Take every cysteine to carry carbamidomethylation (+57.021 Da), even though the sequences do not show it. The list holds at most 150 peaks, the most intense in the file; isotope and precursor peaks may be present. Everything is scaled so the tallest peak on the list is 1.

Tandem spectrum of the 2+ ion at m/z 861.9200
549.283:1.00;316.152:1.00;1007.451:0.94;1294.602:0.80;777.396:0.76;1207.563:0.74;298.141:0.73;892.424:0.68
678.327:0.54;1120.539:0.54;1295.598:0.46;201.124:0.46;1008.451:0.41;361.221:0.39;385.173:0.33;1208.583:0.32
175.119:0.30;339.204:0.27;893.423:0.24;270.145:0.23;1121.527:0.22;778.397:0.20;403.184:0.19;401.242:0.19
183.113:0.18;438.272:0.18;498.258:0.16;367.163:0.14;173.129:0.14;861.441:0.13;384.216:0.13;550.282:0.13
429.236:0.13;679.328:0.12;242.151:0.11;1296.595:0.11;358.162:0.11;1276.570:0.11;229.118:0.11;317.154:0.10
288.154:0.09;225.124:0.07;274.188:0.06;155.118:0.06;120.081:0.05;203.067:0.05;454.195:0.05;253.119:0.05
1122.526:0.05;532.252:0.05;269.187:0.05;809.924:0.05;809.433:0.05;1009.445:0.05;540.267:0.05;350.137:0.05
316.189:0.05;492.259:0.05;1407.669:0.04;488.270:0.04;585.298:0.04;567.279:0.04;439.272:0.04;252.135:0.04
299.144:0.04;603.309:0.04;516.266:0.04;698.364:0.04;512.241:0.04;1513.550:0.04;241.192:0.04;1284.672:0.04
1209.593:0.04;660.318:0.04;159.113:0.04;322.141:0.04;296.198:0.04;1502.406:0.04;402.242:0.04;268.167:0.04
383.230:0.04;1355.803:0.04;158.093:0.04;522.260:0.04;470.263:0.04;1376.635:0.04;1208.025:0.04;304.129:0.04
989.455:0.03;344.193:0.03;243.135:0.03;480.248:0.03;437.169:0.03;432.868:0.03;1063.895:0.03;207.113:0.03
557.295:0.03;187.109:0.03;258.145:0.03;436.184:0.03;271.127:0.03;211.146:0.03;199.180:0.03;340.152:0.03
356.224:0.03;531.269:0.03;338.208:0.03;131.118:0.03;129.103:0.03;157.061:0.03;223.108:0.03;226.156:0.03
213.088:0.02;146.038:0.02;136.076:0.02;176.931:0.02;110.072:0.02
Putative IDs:
1. LSDLSSLDDVEGMSVR 0.99
Calculated mass: 1721.8142 Da | Precursor mass error: +6.5 ppm | Bond coverage: 14 of 15 | Species: Homo sapiens
Annotated peaks: 158.093 -> y1-NH3 | 159.113 -> internal SV-CO | 173.129 -> a2 | 175.119 -> y1 | 183.113 -> b2-H2O | 187.109 -> internal SV | 201.124 -> b2 | 203.067 -> internal SD | 229.118 -> internal DL | 274.188 -> y2 | 288.154 -> a3 | 298.141 -> b3-H2O | 299.144 -> b3-H2O 13C | 316.152 -> b3 | 317.154 -> b3 13C | 344.193 -> y3-NH3 | 361.221 -> y3 | 401.242 -> a4 | 402.242 -> a4 13C | 403.184 -> internal SDLS | 429.236 -> b4 | 488.270 -> a5 | 492.259 -> y4 | 498.258 -> b5-H2O | 516.266 -> b5 | 531.269 -> y5-H2O | 532.252 -> y5-NH3 | 549.283 -> y5 | 550.282 -> y5 13C | 660.318 -> y6-H2O | 678.327 -> y6 | 679.328 -> y6 13C | 777.396 -> y7 | 778.397 -> y7 13C | 892.424 -> y8 | 893.423 -> y8 13C | 1007.451 -> y9 | 1008.451 -> y9 13C | 1120.539 -> y10 | 1207.563 -> y11 | 1294.602 -> y12 | 1295.598 -> y12 13C | 1296.595 -> y12 13C2

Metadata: Organism: Homo sapiens. Peptide fragmentation: HCD.